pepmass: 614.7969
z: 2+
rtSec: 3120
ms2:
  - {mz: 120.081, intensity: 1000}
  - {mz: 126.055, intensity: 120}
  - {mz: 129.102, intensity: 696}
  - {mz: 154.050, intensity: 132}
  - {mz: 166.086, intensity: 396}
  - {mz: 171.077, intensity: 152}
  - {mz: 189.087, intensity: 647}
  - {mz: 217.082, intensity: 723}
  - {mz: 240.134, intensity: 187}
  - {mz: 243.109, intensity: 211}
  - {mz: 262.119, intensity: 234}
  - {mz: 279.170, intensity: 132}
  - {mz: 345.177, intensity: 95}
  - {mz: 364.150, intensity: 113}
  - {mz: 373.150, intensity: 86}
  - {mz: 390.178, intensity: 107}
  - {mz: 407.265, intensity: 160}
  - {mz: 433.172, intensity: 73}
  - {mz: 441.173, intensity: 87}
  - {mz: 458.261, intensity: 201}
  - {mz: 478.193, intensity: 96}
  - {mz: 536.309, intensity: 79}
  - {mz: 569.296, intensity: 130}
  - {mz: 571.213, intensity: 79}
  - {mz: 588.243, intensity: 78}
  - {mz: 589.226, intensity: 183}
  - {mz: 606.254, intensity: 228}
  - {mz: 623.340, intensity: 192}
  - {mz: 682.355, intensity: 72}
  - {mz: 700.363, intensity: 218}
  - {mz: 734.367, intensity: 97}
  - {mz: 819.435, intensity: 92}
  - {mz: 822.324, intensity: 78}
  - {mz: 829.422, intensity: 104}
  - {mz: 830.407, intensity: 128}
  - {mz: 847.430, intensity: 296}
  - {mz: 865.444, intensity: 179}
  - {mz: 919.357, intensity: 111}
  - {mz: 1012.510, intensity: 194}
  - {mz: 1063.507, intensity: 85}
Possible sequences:
- SEFNQSEKIF - 0.99
PTMs: none; Elemental formula: C55H81N13O19; Calculated monoisotopic mass: 1227.5772 Da; Precursor error: +1.7 ppm; Matched intensity: 70%; Cleavages seen: 8 of 9; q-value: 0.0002; Protein: Zinc finger protein 426 (ZNF426, Q9BUY5); Observed mass: 1227.579 Da; Residues whose order the peaks leave open: S1-E2
Explained peaks:
120.081 Imm-F
166.086 y1
189.087 a2
217.082 b2
243.109 internal NQ
262.119 internal FN
279.170 y2
345.177 internal SEK
364.150 b3
390.178 internal FNQ
407.265 y3
458.261 internal SEKI
478.193 b4
536.309 y4
588.243 b5-H2O
589.226 b5-NH3
606.254 b5
623.340 y5
734.367 y6-NH3
822.324 b7
847.430 y7-H2O
865.444 y7
1012.510 y8
1063.507 b9

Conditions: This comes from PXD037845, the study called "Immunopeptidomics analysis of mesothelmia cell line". Sample: Homo sapiens. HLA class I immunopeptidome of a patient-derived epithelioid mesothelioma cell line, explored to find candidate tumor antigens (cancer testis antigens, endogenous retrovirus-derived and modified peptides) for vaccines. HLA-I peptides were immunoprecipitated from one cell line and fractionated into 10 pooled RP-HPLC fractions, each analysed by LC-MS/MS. No enzymatic digestion preceded the measurement of these peptides. Instrument | Orbitrap Fusion.